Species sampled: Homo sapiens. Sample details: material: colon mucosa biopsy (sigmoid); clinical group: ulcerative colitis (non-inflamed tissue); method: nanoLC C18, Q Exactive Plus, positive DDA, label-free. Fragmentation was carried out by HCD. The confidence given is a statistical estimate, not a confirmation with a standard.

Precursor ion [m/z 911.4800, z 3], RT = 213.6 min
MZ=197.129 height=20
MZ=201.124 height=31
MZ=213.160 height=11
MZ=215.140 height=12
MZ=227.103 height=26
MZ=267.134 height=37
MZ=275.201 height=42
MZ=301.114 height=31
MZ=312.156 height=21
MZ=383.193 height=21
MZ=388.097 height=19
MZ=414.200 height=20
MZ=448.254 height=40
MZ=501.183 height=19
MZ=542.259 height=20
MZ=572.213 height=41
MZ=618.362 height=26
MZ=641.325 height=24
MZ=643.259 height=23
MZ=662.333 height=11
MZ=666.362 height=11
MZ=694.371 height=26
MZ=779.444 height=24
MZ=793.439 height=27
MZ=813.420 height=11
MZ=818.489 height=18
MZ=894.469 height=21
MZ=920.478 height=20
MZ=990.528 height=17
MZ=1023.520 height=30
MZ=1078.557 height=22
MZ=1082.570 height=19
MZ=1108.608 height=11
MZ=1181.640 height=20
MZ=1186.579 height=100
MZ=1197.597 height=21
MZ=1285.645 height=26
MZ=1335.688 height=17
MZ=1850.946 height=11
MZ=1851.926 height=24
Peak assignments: 267.13 y2; 301.11 b3; 414.20 b4; 542.26 b5; 641.33 b6; 666.36 y6; 779.44 y7; 894.47 y8; 1023.52 y9; 1108.61 b10; 1186.58 y10; 1285.65 y11; 1850.95 y16
Proposed sequence: NADLQVLKPEPELVYEDLRGSVTF
ID confidence: near certain, 99%
Modifications: none
Formula: C123H194N30O40
Precursor error: +4.1 ppm
Species: Homo sapiens